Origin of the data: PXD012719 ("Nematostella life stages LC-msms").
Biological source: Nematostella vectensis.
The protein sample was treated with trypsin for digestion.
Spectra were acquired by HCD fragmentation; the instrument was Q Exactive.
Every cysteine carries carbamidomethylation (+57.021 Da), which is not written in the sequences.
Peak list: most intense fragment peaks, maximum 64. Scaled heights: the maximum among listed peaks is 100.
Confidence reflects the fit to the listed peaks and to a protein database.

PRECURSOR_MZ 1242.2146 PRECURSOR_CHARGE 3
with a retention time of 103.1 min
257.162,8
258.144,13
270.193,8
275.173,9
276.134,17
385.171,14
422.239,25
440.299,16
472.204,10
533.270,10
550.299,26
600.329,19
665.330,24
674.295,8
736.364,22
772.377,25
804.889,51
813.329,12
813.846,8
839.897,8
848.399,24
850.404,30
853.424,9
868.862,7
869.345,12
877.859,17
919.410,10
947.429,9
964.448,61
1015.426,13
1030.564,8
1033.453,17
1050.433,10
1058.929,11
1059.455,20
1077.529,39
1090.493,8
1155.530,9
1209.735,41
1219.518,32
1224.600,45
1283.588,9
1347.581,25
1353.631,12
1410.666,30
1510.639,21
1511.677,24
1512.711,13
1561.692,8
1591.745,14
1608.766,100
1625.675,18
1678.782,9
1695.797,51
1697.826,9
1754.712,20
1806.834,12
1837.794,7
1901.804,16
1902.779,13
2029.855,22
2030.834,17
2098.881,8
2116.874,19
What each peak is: y2 +QK = 275.17 | y3 +F = 422.24 | y4 +Q = 550.30 | y5 +D = 665.33 | y6 +A = 736.36 | y7 +N = 850.40 | y8 +N = 964.45 | y9 +L = 1077.53 | y10 +F = 1224.60 | y11 +E = 1353.63 | y12 +G = 1410.67 | y14 +PT = 1608.77 | y14^2 = 804.89 | y15 +S = 1695.80 | y15^2 = 848.40 | b2 +LR = 270.19 | b4 +GL = 440.30 | b5 +C = 600.33 | b7 +GD = 772.38 | b8 +M(ox) = 919.41 | b9 +N = 1033.45 | b10 +G = 1090.49 | b11 +E = 1219.52 | b12 +Q = 1347.58 | b12^2 = 674.30 | b13 +Y = 1510.64 | b14 +D = 1625.68 | b14^2 = 813.33 | b15 +E = 1754.71 | b15^2 = 877.86 | b16 +F = 1901.80 | b17 +Q = 2029.86 | b17^2 = 1015.43 | b18 +S = 2116.87 | b18^2 = 1058.93 | y2-H2O = 257.16 | y2-NH3 = 258.14 | y4-NH3 = 533.27 | y8-NH3 = 947.43 | y14-NH3 = 1591.75 | y15-NH3 = 1678.78 | y15-NH3^2 = 839.90 | y16-NH3 = 1806.83 | b11-CH4SO = 1155.53 | b12-CH4SO = 1283.59 | b15-H2O^2 = 868.86 | b15-NH3^2 = 869.35 | b18-H2O = 2098.88 | b18-NH3^2 = 1050.43 | internal FQ = 276.13 | internal PTGE = 385.17
Assignment: LRGLCGDM(ox)NGEQYDEFQSPTGEFLNNADQFQK (0.99)
PTMs: oxidation on M8 | Formula: C158H234N44O57S2 | Precursor error: +0.4 ppm | Protein match: Vitellogenin (NEMVEDRAFT_v1g205229, A7S177) | Species: Nematostella vectensis | Neutral mass: 3723.622 Da